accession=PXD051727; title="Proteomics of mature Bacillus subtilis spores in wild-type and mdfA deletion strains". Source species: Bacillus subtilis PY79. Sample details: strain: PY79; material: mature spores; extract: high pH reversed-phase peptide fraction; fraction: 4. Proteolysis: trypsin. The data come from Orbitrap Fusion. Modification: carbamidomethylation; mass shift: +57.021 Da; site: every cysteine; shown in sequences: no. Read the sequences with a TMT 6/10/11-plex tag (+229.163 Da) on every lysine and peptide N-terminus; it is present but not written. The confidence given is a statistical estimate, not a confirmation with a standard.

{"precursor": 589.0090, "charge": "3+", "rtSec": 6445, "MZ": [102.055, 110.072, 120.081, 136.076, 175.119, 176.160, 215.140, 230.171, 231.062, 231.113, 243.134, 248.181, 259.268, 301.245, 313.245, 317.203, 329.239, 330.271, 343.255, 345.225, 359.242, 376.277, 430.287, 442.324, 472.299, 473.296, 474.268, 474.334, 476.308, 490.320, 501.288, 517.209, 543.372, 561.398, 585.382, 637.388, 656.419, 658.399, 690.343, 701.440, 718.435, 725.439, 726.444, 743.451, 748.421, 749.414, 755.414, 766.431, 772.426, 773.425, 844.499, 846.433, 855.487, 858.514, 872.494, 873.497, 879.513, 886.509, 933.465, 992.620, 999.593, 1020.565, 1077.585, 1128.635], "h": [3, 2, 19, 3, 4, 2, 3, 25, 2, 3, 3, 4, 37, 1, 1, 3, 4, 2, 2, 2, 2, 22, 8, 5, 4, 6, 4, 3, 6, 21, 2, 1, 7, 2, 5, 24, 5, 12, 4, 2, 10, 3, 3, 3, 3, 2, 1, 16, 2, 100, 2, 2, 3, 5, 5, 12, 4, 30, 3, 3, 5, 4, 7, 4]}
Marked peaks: [(376.28, "y1"), (490.32, "y2"), (637.39, "y3"), (766.43, "y4"), (879.51, "y5"), (317.20, "b1"), (430.29, "b2"), (543.37, "b3"), (658.40, "b4"), (773.43, "b5"), (886.51, "b6"), (999.59, "b7"), (1128.64, "b8"), (473.30, "y2-NH3"), (748.42, "y4-H2O"), (755.41, "b5-H2O"), (858.51, "a6"), (215.14, "int. LE-CO"), (231.06, "int. N(deam)D"), (243.13, "int. LE"), (102.06, "imm(E)"), (120.08, "imm(F)"), (230.17, "intact tag")]
Candidate peptides:
  SLLN(deam)DILEFNK (very strong)
Mods: deamidation on N4; Chemical formula: C75[13C]8H135N15[15N]2O24; Precursor error: -1.3 ppm; Explained intensity: 65%; Bond coverage: 10 of 10; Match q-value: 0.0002; Residues the ladder does not order: none